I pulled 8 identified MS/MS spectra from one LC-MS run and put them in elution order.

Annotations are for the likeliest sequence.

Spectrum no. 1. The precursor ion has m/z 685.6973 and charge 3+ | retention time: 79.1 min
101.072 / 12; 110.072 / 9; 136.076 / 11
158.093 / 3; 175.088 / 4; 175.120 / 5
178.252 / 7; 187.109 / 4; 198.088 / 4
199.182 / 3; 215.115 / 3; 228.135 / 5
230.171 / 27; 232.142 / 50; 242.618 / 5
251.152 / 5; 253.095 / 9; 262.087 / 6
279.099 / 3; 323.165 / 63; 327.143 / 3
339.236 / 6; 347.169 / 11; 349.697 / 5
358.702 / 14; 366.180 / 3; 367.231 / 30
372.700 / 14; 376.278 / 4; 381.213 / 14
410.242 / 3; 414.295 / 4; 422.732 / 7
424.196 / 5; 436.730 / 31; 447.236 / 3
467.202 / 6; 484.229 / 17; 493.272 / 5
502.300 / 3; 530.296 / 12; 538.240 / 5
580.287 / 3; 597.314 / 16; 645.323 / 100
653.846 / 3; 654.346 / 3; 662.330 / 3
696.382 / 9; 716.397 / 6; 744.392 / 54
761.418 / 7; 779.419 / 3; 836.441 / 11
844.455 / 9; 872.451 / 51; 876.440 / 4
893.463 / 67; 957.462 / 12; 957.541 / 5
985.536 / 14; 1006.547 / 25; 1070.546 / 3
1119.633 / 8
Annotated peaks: y1 at 175.120, y2 at 232.142, y3 at 347.169, y4 at 484.229, y4^2+ at 242.618, y5 at 597.314, y6 at 696.382, y9 at 957.462, y10 at 1070.546, b1 at 367.231, b2 at 530.296, b3 at 645.323, b3^2+ at 323.165, b4 at 744.392, b4^2+ at 372.700, b5 at 872.451, b5^2+ at 436.730, b6 at 985.536, b6^2+ at 493.272, y1-NH3 at 158.093, y2-NH3 at 215.115, y4-NH3 at 467.202, y5-NH3 at 580.287, y7-CH4SO at 779.419, y8-CH4SO at 836.441, y9-CH4SO at 893.463, y10-CH4SO at 1006.547, y11-CH4SO at 1119.633, a1 at 339.236, a2 at 502.300, a4 at 716.397, a5 at 844.455, a6 at 957.541, int(VQ) at 228.135, int(LH) at 251.152, int(HD) at 253.095, int(GGM[+15.9949]) at 262.087, int(YD) at 279.099, int(LHD) at 366.180, Imm-Q at 101.072, Imm-H at 110.072, Imm-Y at 136.076, whole tag at 230.171
Candidate sequences:
- [+229.1629]-HYDVQLIGGM[+15.9949]VLHDGR - 99%

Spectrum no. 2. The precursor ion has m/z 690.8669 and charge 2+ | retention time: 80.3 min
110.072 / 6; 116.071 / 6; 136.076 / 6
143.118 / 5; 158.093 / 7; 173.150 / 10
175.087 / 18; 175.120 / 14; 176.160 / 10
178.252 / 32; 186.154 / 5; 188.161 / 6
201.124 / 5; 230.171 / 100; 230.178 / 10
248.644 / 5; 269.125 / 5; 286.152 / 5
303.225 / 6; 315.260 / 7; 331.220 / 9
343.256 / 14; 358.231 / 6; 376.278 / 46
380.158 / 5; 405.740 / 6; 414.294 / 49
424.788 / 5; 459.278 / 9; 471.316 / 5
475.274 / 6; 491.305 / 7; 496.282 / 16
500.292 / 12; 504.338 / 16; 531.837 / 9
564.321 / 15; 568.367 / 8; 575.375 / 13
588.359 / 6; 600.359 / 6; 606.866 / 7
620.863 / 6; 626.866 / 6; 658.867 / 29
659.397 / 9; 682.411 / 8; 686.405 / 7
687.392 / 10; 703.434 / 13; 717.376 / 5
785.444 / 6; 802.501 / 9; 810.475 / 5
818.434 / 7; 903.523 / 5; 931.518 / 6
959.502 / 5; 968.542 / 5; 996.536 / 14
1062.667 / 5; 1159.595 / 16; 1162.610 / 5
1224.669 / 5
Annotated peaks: y1 at 175.120, b1 at 358.231, b2 at 471.316, b3 at 600.359, b4 at 687.392, b5 at 818.434, b6 at 931.518, y1-NH3 at 158.093, y2-NH3 at 286.152, y6-CH4SO at 717.376, y8-CH4SO at 959.502, a4 at 659.397, a6 at 903.523, parent-CH4SO^2+ at 658.867, whole tag at 230.171
Candidate sequences:
- [+229.1629]-QLESMLM[+15.9949]QR - 90%

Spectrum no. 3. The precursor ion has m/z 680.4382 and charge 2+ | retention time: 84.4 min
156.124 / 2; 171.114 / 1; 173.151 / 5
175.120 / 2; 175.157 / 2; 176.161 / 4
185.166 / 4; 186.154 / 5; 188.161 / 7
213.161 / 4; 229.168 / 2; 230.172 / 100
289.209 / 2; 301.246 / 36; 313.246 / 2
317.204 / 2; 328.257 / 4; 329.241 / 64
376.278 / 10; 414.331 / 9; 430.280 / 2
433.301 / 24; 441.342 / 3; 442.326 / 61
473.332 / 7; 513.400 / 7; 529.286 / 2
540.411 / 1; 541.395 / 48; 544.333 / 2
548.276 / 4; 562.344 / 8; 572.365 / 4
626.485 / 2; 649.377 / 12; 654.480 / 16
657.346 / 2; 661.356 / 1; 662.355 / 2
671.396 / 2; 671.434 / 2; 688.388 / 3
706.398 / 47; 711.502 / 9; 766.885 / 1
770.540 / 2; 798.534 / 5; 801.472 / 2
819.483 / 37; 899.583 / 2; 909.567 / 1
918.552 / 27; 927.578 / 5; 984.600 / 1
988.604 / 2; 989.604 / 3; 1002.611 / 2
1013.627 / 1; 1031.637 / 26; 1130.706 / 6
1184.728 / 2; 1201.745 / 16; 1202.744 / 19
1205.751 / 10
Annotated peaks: y1 at 376.278, y2 at 433.301, y3 at 562.344, y4 at 649.377, y5 at 706.398, y6 at 819.483, y7 at 918.552, y8 at 1031.637, b1 at 329.241, b2 at 442.326, b3 at 541.395, b4 at 654.480, b5 at 711.502, b6 at 798.534, b7 at 927.578, b8 at 984.600, y3-H2O at 544.333, y5-H2O at 688.388, y6-H2O at 801.472, y8-H2O at 1013.627, b7-H2O at 909.567, a1 at 301.246, a2 at 414.331, a3 at 513.400, a4 at 626.485, a6 at 770.540, a7 at 899.583, parent-H2O^2+ at 671.434, int(IG) at 171.114, int(IV-CO) at 185.166, int(IV) at 213.161, whole tag at 230.172
Candidate sequences:
- [+229.1629]-VIVIGSEGK[+229.1629] - 99%

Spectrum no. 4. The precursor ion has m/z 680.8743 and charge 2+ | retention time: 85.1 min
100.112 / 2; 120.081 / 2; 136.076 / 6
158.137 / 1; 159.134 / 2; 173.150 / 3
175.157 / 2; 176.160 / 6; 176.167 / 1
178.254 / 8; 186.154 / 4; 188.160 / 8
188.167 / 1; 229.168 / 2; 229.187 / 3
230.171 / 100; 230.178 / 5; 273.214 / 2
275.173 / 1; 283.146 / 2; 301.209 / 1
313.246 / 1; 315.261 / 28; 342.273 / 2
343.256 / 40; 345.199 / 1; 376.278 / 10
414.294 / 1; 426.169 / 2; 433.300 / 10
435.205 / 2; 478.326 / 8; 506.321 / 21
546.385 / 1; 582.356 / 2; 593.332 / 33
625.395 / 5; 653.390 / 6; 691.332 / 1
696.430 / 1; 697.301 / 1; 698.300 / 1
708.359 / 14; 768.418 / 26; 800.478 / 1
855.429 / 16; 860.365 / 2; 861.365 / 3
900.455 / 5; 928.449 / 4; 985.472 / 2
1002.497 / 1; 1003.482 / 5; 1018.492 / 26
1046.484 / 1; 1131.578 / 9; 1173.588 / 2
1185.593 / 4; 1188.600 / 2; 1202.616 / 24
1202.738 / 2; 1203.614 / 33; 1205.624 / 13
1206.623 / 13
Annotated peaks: y1 at 376.278, y2 at 433.300, y3 at 593.332, y4 at 708.359, y5 at 855.429, y6 at 1018.492, b1 at 343.256, b2 at 506.321, b3 at 653.390, b4 at 768.418, b5 at 928.449, b6 at 985.472, y4-NH3 at 691.332, a1 at 315.261, a2 at 478.326, a3 at 625.395, a5 at 900.455, int(YFD) at 426.169, Imm-F at 120.081, Imm-Y at 136.076, whole tag at 230.171
Candidate sequences:
- [+229.1629]-LYFDC[+57.0215]GK[+229.1629] - 99%

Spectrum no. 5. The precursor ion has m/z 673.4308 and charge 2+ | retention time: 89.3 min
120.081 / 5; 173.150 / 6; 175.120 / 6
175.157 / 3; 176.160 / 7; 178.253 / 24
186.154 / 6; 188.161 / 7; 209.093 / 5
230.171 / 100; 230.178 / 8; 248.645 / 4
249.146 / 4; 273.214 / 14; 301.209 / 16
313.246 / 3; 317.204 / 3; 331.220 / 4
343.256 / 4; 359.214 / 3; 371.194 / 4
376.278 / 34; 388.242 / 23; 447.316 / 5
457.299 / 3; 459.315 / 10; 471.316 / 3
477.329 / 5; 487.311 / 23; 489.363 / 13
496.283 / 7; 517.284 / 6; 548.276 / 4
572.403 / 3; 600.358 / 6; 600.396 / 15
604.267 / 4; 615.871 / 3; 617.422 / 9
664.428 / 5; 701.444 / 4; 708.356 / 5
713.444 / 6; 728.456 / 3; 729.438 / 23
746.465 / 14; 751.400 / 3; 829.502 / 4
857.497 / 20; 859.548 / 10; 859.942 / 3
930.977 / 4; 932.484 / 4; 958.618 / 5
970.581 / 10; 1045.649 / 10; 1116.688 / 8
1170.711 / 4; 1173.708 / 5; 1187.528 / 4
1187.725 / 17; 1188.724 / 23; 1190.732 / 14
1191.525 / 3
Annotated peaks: y1 at 376.278, y2 at 489.363, y3 at 617.422, y4 at 746.465, y5 at 859.548, y6 at 958.618, y7 at 1045.649, b1 at 301.209, b2 at 388.242, b3 at 487.311, b4 at 600.396, b5 at 729.438, b6 at 857.497, b7 at 970.581, y4-H2O at 728.456, a1 at 273.214, a3 at 459.315, a4 at 572.403, a5 at 701.444, a6 at 829.502, parent-H2O^2+ at 664.428, int(LEQ) at 371.194, whole tag at 230.171
Candidate sequences:
- [+229.1629]-ASVLEQLK[+229.1629] - 99%

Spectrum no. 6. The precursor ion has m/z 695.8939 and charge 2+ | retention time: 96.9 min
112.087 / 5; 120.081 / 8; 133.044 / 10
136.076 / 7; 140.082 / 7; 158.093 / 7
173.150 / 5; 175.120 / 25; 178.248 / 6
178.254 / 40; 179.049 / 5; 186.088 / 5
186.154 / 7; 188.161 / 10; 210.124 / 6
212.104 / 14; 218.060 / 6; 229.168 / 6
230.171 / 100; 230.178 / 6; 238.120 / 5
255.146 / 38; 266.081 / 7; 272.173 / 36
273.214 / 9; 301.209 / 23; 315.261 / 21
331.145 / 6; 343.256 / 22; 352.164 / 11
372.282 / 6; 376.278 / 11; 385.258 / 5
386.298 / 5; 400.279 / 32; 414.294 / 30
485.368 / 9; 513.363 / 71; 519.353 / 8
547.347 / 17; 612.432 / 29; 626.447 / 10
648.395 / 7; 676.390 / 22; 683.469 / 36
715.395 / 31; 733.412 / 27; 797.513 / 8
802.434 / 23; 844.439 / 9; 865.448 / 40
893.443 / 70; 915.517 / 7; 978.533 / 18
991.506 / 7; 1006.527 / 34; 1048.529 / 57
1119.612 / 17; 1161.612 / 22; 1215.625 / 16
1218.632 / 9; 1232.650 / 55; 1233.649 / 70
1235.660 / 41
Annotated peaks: y1 at 175.120, y2 at 272.173, y3 at 385.258, y6 at 715.395, y7 at 844.439, y8 at 991.506, y9 at 1048.529, b1 at 343.256, b2 at 400.279, b3 at 547.347, b4 at 676.390, b5 at 733.412, b6 at 893.443, b7 at 1006.527, b8 at 1119.612, y1-NH3 at 158.093, y2-NH3 at 255.146, a1 at 315.261, a2 at 372.282, a3 at 519.353, a4 at 648.395, a6 at 865.448, a7 at 978.533, int(GC[+57.0215]I) at 331.145, Imm-R-NH3 at 112.087, Imm-F at 120.081, Imm-C(cam) at 133.044, whole tag at 230.171
Candidate sequences:
- [+229.1629]-LGFEGC[+57.0215]IIPR - 99%

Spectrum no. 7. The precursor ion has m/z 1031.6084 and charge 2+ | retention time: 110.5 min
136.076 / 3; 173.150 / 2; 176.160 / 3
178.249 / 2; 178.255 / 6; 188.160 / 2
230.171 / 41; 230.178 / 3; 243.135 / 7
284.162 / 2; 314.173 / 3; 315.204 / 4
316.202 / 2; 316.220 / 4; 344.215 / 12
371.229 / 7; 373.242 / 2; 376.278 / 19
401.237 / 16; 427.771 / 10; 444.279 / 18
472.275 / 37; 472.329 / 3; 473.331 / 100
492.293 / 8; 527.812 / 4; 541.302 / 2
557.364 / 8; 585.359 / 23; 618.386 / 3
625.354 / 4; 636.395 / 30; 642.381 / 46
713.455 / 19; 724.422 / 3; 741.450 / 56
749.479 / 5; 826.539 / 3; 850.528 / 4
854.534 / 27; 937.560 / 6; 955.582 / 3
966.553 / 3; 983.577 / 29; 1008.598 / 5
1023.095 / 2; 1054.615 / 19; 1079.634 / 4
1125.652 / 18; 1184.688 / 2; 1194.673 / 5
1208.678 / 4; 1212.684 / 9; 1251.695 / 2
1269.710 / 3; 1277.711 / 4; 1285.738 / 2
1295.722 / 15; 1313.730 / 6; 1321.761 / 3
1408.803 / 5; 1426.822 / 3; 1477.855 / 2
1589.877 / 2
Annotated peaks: y1 at 376.278, y2 at 473.331, y3 at 636.395, y4 at 749.479, y5 at 850.528, y6 at 937.560, y7 at 1008.598, y8 at 1079.634, y9 at 1208.678, y10 at 1321.761, y12 at 1477.855, b1 at 344.215, b2 at 401.237, b3 at 472.275, b4 at 585.359, b5 at 642.381, b6 at 741.450, b7 at 854.534, b8 at 983.577, b9 at 1054.615, b10 at 1125.652, b11 at 1212.684, b12 at 1313.730, b13 at 1426.822, b14 at 1589.877, y3-H2O at 618.386, b5-NH3 at 625.354, b6-NH3 at 724.422, b8-NH3 at 966.553, b11-H2O at 1194.673, b12-H2O at 1295.722, b13-H2O at 1408.803, a1 at 316.220, a2 at 373.242, a3 at 444.279, a4 at 557.364, a6 at 713.455, a7 at 826.539, a8 at 955.582, a11 at 1184.688, a12 at 1285.738, parent-NH3^2+ at 1023.095, int(IE) at 243.135, int(IEA) at 314.173, Imm-Y at 136.076, whole tag at 230.171
Candidate sequences:
- [+229.1629]-NGALGVIEAASTIYPK[+229.1629] - 99%

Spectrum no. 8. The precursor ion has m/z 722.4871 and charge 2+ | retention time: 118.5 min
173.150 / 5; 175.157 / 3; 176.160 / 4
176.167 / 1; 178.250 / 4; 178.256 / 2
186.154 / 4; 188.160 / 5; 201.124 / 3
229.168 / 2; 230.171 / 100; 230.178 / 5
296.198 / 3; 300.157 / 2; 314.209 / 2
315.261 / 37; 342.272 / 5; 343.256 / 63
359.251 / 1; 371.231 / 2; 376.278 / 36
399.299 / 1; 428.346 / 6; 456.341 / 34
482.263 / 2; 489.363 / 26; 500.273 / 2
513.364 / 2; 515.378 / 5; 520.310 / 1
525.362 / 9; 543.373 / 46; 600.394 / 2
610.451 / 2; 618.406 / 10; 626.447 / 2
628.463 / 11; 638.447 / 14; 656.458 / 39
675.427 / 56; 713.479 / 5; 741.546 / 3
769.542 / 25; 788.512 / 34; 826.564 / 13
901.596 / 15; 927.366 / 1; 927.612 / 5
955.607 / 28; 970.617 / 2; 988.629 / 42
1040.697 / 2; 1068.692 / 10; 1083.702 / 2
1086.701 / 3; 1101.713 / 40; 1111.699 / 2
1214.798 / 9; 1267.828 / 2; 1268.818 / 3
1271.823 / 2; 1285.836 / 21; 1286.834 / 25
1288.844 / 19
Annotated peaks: y1 at 376.278, y2 at 489.363, y3 at 618.406, y4 at 675.427, y5 at 788.512, y6 at 901.596, y7 at 988.629, y8 at 1101.713, b1 at 343.256, b2 at 456.341, b3 at 543.373, b4 at 656.458, b5 at 769.542, b6 at 826.564, b7 at 955.607, b8 at 1068.692, y1-NH3 at 359.251, y3-H2O at 600.394, y7-H2O at 970.617, y8-H2O at 1083.702, b3-H2O at 525.362, b4-H2O at 638.447, a1 at 315.261, a2 at 428.346, a3 at 515.378, a4 at 628.463, a5 at 741.546, a7 at 927.612, a8 at 1040.697, parent-H2O^2+ at 713.479, int(IS) at 201.124, int(ISL-H2O) at 296.198, int(IGE) at 300.157, int(ISL) at 314.209, int(SLIG) at 371.231, whole tag at 230.171
Candidate sequences:
- [+229.1629]-IISLIGEIK[+229.1629] - 99%

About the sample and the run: The sample under study is from Desulfitobacterium hafniense DCB-2. Sample details: strain: DCB-2; material: cells; extract: OFF-Gel peptide fraction; fraction: 07. Proteins were cut into peptides with trypsin. Mass spectrometer Orbitrap Fusion Lumos, fragmentation HCD.